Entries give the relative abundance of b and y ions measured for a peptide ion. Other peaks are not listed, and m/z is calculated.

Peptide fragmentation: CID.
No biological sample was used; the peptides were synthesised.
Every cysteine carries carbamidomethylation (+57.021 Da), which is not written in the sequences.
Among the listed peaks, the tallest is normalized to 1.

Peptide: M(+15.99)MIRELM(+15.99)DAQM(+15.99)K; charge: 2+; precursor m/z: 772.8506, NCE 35
#1 279.083 0.02 <b_2+>
#2 294.148 0.08 <y_2+>
#3 392.167 0.02 <b_3+>
#4 422.207 0.03 <y_3+>
#5 434.699 0.02 <y_7++>
#6 469.219 0.03 <b_7++>
#7 493.244 0.46 <y_4+>
#8 499.220 0.05 <y_8++>
#9 526.732 0.09 <b_8++>
#10 548.268 0.05 <b_4+>
#11 562.251 0.05 <b_9++>
#12 608.271 0.10 <y_5+>
#13 626.280 0.22 <b_10++>
#14 633.813 0.01 <y_10++>
#15 677.311 0.26 <b_5+>
#16 699.798 0.24 <b_11++>
#17 755.306 1.00 <y_6+>
#18 790.395 0.05 <b_6+>
#19 868.390 0.02 <y_7+>
#20 937.430 0.09 <b_7+>
#21 997.433 0.02 <y_8+>
#22 1052.457 0.52 <b_8+>
#23 1123.495 0.13 <b_9+>
#24 1153.534 0.01 <y_9+>
#25 1251.553 0.14 <b_10+>
#26 1266.618 0.01 <y_10+>
#27 1398.588 0.05 <b_11+>

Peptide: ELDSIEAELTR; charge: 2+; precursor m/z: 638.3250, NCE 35
#1 243.134 0.03 <b_2+>
#2 276.167 0.16 <y_2+>
#3 295.169 0.01 <y_5++>
#4 358.161 0.02 <b_3+>
#5 389.251 0.29 <y_3+>
#6 416.232 0.01 <y_7++>
#7 445.193 0.04 <b_4+>
#8 459.748 0.01 <y_8++>
#9 517.262 0.03 <y_9++>
#10 518.293 0.26 <y_4+>
#11 558.277 0.13 <b_5+>
#12 573.804 0.02 <y_10++>
#13 589.330 0.41 <y_5+>
#14 687.320 0.06 <b_6+>
#15 718.373 1.00 <y_6+>
#16 758.357 0.04 <b_7+>
#17 831.457 0.14 <y_7+>
#18 887.399 0.04 <b_8+>
#19 918.489 0.10 <y_8+>
#20 1000.483 0.05 <b_9+>
#21 1033.516 0.16 <y_9+>
#22 1101.531 0.03 <b_10+>
#23 1146.600 0.01 <y_10+>

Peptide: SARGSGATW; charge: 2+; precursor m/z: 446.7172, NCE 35
#1 159.076 0.05 <b_2+>
#2 186.603 0.01 <b_4++>
#3 205.097 0.48 <y_1+>
#4 230.119 0.01 <b_5++>
#5 294.148 0.01 <b_7++>
#6 306.145 0.31 <y_2+>
#7 315.178 0.03 <b_3+>
#8 344.672 0.04 <b_8++>
#9 372.199 0.01 <b_4+>
#10 377.182 0.01 <y_3+>
#11 403.201 0.01 <y_8++>
#12 434.203 0.02 <y_4+>
#13 459.231 0.03 <b_5+>
#14 516.253 0.02 <b_6+>
#15 521.235 0.01 <y_5+>
#16 578.257 0.02 <y_6+>
#17 587.290 0.35 <b_7+>
#18 688.337 1.00 <b_8+>
#19 734.358 0.03 <y_7+>
#20 805.395 0.01 <y_8+>

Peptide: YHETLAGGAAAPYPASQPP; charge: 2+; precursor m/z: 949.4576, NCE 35
#1 301.130 0.01 <b_2+>
#2 341.182 0.01 <y_3+>
#3 428.214 0.01 <y_4+>
#4 430.172 0.01 <b_3+>
#5 486.233 0.01 <b_10++>
#6 499.251 0.01 <y_5+>
#7 521.751 0.01 <b_11++>
#8 531.220 0.01 <b_4+>
#9 570.278 0.01 <b_12++>
#10 596.304 0.17 <y_6+>
#11 644.304 0.13 <b_5+>
#12 700.336 0.01 <b_14++>
#13 715.341 0.09 <b_6+>
#14 759.367 0.04 <y_7+>
#15 772.362 0.02 <b_7+>
#16 779.370 0.03 <b_16++>
#17 829.384 0.04 <b_8+>
#18 843.400 0.19 <b_17++>
#19 856.420 0.47 <y_8+>
#20 891.926 0.33 <b_18++>
#21 900.421 0.16 <b_9+>
#22 927.457 0.29 <y_9+>
#23 971.458 0.24 <b_10+>
#24 998.494 0.05 <y_10+>
#25 1042.495 0.59 <b_11+>
#26 1069.531 0.02 <y_11+>
#27 1126.553 0.02 <y_12+>
#28 1139.548 0.03 <b_12+>
#29 1183.574 0.06 <y_13+>
#30 1254.611 0.02 <y_14+>
#31 1302.611 0.34 <b_13+>
#32 1367.695 0.02 <y_15+>
#33 1399.664 0.01 <b_14+>
#34 1468.743 0.01 <y_16+>
#35 1470.701 0.07 <b_15+>
#36 1557.733 0.06 <b_16+>
#37 1597.786 0.01 <y_17+>
#38 1685.792 1.00 <b_17+>

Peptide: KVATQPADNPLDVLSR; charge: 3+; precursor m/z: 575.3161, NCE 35
#1 175.119 0.02 <y_1+>
#2 188.121 0.01 <y_3++>
#3 228.171 0.01 <b_2+>
#4 237.655 0.01 <y_4++>
#5 262.151 0.18 <y_2+>
#6 264.661 0.01 <b_5++>
#7 295.169 0.01 <y_5++>
#8 299.208 0.03 <b_3+>
#9 313.187 0.05 <b_6++>
#10 348.706 0.05 <b_7++>
#11 375.235 0.38 <y_3+>
#12 400.237 0.61 <y_7++>
#13 400.255 0.61 <b_4+>
#14 406.219 0.06 <b_8++>
#15 457.259 0.19 <y_8++>
#16 463.241 0.23 <b_9++>
#17 474.303 0.39 <y_4+>
#18 511.767 0.26 <b_10++>
#19 514.772 0.04 <y_9++>
#20 528.314 0.44 <b_5+>
#21 568.309 0.03 <b_11++>
#22 589.330 1.00 <y_5+>
#23 598.817 0.39 <y_11++>
#24 625.822 0.63 <b_12++>
#25 662.846 0.04 <y_12++>
#26 675.357 0.32 <b_13++>
#27 696.404 0.08 <b_7+>
#28 702.414 0.17 <y_6+>
#29 713.370 0.06 <y_13++>
#30 731.899 0.28 <b_14++>
#31 748.889 0.04 <y_14++>
#32 775.415 0.11 <b_15++>
#33 798.423 0.06 <y_15++>
#34 799.467 0.33 <y_7+>
#35 811.431 0.12 <b_8+>
#36 913.510 0.06 <y_8+>
#37 925.474 0.26 <b_9+>
#38 1022.527 0.01 <b_10+>
#39 1028.537 0.07 <y_9+>
#40 1099.574 0.01 <y_10+>
#41 1135.611 0.01 <b_11+>
#42 1196.627 0.01 <y_11+>
#43 1250.638 0.01 <b_12+>
#44 1349.706 0.01 <b_13+>

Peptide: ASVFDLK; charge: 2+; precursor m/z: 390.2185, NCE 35
#1 147.113 0.02 <y_1+>
#2 159.076 0.26 <b_2+>
#3 258.145 0.04 <b_3+>
#4 260.197 0.33 <y_2+>
#5 261.650 0.01 <y_4++>
#6 311.184 0.23 <y_5++>
#7 354.700 0.05 <y_6++>
#8 375.224 0.06 <y_3+>
#9 405.213 0.02 <b_4+>
#10 520.240 0.19 <b_5+>
#11 522.292 0.71 <y_4+>
#12 621.361 1.00 <y_5+>
#13 633.324 0.01 <b_6+>
#14 708.393 0.11 <y_6+>

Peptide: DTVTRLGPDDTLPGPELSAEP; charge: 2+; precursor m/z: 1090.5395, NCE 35
#1 316.150 0.01 <y_3+>
#2 403.182 0.01 <y_4+>
#3 417.198 0.01 <b_4+>
#4 516.266 0.01 <y_5+>
#5 573.299 0.03 <b_5+>
#6 586.283 0.01 <b_11++>
#7 645.309 0.01 <y_6+>
#8 686.383 0.07 <b_6+>
#9 691.352 0.01 <b_13++>
#10 719.862 0.01 <b_14++>
#11 742.362 0.02 <y_7+>
#12 743.405 0.06 <b_7+>
#13 768.389 0.01 <b_15++>
#14 799.383 0.02 <y_8+>
#15 840.457 0.01 <b_8+>
#16 882.444 0.01 <y_17++>
#17 889.452 0.08 <b_17++>
#18 896.436 0.77 <y_9+>
#19 932.968 0.07 <y_18++>
#20 955.484 0.04 <b_9+>
#21 968.487 0.10 <b_19++>
#22 982.502 0.01 <y_19++>
#23 1009.520 0.05 <y_10+>
#24 1033.008 0.93 <b_20++>
#25 1033.026 0.93 <y_20++>
#26 1070.511 0.03 <b_10+>
#27 1110.568 0.01 <y_11+>
#28 1171.559 0.06 <b_11+>
#29 1225.595 0.01 <y_12+>
#30 1284.643 1.00 <b_12+>
#31 1381.696 0.02 <b_13+>
#32 1437.674 0.02 <y_14+>
#33 1438.717 0.04 <b_14+>
#34 1494.696 0.03 <y_15+>
#35 1535.770 0.01 <b_15+>
#36 1607.780 0.01 <y_16+>
#37 1664.813 0.01 <b_16+>
#38 1763.881 0.01 <y_17+>
#39 1777.897 0.02 <b_17+>
#40 1864.929 0.01 <y_18+>
#41 1935.966 0.01 <b_19+>